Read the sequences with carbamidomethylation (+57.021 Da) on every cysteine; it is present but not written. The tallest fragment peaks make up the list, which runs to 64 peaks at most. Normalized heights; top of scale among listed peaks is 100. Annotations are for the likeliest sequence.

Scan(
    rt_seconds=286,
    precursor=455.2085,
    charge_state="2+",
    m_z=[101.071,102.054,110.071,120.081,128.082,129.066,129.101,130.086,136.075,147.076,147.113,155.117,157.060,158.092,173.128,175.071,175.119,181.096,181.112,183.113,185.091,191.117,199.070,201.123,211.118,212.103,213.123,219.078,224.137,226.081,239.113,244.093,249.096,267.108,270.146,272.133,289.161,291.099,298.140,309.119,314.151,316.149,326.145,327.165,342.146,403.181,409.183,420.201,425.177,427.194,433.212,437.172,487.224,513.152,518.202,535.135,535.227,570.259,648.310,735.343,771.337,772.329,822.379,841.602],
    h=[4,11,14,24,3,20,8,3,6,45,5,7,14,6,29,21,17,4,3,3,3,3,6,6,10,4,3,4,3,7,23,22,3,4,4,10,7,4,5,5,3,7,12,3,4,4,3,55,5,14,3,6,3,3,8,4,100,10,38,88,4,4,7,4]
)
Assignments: 147.076: a2; 157.060: b2-H2O; 158.092: y1-NH3; 173.128: int(SL-CO); 175.071: b2; 175.119: y1; 183.113: int(SL-H2O); 201.123: int(SL); 244.093: b3-H2O; 272.133: y2-NH3; 289.161: y2; 316.149: y5-NH3^2; 403.181: int(SSLD); 420.201: y3; 518.202: y4-NH3; 535.227: y4; 648.310: y5; 735.343: y6; 822.379: y7
Assignment: SSSLDMNR, firm
PTMs: none; Chemical formula: C34H60N12O15S; Bond coverage: 7 of 7; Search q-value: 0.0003; Observed mass: 908.402 Da; Order not fixed by the main ion series: none

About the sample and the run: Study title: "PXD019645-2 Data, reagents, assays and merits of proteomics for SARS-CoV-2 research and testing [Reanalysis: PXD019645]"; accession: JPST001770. Cell line proteomes, deep-scale with peptide fractionation; LC-MS/MS on an Orbitrap Fusion Lumos; reanalysed with MaxQuant. Peptides were generated by digestion with trypsin. Mass spectrometer: Orbitrap Fusion Lumos.